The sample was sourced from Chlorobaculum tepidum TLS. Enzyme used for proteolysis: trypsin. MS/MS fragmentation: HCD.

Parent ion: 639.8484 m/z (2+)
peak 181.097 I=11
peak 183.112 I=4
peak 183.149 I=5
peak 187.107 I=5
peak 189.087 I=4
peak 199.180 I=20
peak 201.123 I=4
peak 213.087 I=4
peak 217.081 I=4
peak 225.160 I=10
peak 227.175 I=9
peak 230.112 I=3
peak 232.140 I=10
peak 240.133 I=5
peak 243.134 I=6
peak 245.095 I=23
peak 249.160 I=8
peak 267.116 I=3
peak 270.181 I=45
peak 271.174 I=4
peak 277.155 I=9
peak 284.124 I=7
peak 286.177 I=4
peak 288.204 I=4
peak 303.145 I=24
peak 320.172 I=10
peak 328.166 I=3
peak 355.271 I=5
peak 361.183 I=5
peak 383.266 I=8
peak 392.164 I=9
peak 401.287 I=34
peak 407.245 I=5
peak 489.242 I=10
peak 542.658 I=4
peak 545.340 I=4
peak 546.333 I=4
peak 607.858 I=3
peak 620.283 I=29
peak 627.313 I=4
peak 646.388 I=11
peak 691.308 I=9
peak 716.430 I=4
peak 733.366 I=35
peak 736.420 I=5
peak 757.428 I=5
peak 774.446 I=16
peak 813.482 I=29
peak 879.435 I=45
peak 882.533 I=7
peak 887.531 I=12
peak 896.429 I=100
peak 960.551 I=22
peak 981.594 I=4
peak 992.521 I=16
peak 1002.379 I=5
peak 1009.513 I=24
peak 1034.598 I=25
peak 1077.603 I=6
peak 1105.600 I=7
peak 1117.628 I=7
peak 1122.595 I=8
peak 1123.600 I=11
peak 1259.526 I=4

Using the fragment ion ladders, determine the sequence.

Precursor m/z 639.8484, charge 2+, neutral mass 1277.682 Da.

y series | from C-terminus | start H2O + H+ (19.018):
y2 232.140: +213.122 = a mass that would fit G + R, or N + V
y3 361.183: +129.043 = E
y4 489.242: +128.059 = Q
y5 620.283: +131.041 = M
y6 733.366: +113.083 = L/I
y7 896.429: +163.063 = Y
y8 1009.513: +113.084 = L/I
y9 1122.595: +113.082 = L/I
From the last y ion to the intact peptide (MH+): 156.09 = a mass that would fit R, or G + V

From a start of one proton (1.007), the b ions read from the N-terminal end:
b ion 270.181: +269.174 = a mass that would fit L/I + R
b ion 383.266: +113.085 = L/I
b ion 546.333: +163.067 = Y

Reading, N- to C-terminus: [gap 156.09]LLYLMQE[gap 213.122] (unresolved stretches are given as masses). Each L may be isoleucine.

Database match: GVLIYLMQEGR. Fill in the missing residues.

156.09 Da is GV, whose residues add up to 156.090.
213.122 Da is GR, whose residues add up to 213.123.
Total: 1277.680 Da calculated, 1277.682 Da from the precursor.

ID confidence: high
Fragment ions:
232.140 → y2 +GR
361.183 → y3 +E
489.242 → y4 +Q
620.283 → y5 +M
733.366 → y6 +L
896.429 → y7 +Y
1009.513 → y8 +I
1122.595 → y9 +L
270.181 → b3 +GVL
383.266 → b4 +I
546.333 → b5 +Y
355.271 → a4